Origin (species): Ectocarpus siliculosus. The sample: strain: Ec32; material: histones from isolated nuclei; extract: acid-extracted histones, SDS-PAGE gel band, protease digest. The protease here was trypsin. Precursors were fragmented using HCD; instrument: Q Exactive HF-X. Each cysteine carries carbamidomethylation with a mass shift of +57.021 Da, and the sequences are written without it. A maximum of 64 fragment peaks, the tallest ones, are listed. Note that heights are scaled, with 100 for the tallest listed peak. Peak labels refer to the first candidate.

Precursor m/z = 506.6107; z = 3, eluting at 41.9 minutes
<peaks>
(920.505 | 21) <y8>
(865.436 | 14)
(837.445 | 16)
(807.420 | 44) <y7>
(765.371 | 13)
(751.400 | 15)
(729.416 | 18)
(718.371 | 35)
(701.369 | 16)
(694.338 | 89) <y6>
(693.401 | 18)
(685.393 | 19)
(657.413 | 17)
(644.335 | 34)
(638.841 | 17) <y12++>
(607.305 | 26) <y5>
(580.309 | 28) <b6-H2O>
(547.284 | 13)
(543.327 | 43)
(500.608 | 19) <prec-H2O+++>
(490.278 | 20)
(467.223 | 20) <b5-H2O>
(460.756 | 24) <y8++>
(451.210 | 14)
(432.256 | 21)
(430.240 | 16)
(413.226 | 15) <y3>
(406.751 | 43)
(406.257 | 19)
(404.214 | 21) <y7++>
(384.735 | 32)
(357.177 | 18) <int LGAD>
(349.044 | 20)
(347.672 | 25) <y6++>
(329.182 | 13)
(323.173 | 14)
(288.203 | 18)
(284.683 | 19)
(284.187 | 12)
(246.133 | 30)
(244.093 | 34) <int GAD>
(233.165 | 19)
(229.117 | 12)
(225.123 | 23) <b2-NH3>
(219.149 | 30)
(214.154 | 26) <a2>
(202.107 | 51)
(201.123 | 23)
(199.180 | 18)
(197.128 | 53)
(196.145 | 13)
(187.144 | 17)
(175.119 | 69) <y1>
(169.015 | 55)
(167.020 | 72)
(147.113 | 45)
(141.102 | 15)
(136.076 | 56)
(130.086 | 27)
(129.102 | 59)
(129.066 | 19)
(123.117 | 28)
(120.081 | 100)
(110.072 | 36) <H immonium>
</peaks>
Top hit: QLGADILISGHTHR
Estimated probability: 99%
Modifications: none | Precursor mass error: -0.5 ppm | Bond coverage: 7 of 13 | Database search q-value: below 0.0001 | Source protein: Vacuolar protein sorting-associated protein 29 (Esi_0039_0044, D7FZW9) | Protein positions: 111-124 | Species: Ectocarpus siliculosus
Probably mixed in: RSSVLITNPDGSLR (3+, m/z 505.61): y2 at 288.203, b4 at 430.240, y4 at 432.256, b5 at 543.327, y5 at 547.284, y6 at 644.335